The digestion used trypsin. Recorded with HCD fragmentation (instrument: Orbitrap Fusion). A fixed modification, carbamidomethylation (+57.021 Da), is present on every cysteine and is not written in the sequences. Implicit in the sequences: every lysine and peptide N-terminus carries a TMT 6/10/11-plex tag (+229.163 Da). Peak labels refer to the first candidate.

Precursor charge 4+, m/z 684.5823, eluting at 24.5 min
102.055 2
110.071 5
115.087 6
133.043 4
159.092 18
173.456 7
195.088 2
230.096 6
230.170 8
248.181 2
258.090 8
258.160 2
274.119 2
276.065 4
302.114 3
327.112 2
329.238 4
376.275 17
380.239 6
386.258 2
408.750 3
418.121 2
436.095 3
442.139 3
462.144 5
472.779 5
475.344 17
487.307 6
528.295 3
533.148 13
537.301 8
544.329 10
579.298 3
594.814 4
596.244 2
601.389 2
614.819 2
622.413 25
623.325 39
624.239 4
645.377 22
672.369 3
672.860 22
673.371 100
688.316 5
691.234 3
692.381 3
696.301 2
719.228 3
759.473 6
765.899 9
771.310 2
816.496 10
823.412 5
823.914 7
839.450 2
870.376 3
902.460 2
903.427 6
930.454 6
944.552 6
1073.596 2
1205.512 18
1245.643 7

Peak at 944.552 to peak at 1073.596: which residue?
The spacing of 129.044 matches glutamate (E), whose residue mass is 129.043.

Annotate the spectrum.
- 102.055: imm(E)
- 110.071: imm(H)
- 133.043: imm(C(cam))
- 159.092: imm(W)
- 195.088: int(GH)
- 230.096: int(PC-CO)
- 230.170: tag ion
- 258.090: int(PC)
- 274.119: int(DW-CO)
- 276.065: int(CD)
- 302.114: int(DW)
- 329.238: b1
- 376.275: y1
- 380.239: y4²⁺
- 386.258: b2
- 408.750: y5²⁺
- 418.121: int(PCC)
- 436.095: int(CCD)
- 462.144: int(CDW)
- 472.779: y7²⁺
- 475.344: y2
- 487.307: b3
- 528.295: y8-H2O²⁺
- 533.148: int(PCCD)
- 537.301: y8²⁺
- 544.329: b4
- 594.814: y9²⁺
- 622.413: y3
- 623.325: y10²⁺
- 645.377: a5
- 672.860: y11²⁺
- 673.371: b5
- 688.316: y16³⁺
- 719.228: int(PCCDW)
- 759.473: y4
- 765.899: y12²⁺
- 816.496: y5
- 823.412: y13²⁺
- 823.914: y13²⁺ iso1
- 902.460: a7
- 903.427: y14²⁺
- 930.454: b7
- 944.552: y7
- 1073.596: y8
- 1205.512: b9
- 1245.643: y10

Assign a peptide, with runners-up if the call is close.
VGTGEPCCDWVGDEGAGHFVK [99%]

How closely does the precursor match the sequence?
Taking 684.5794 as the calculated m/z, the error equals +4.2 ppm.

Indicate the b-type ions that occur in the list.
b1, b2, b3, b4, b5, b7 and b9.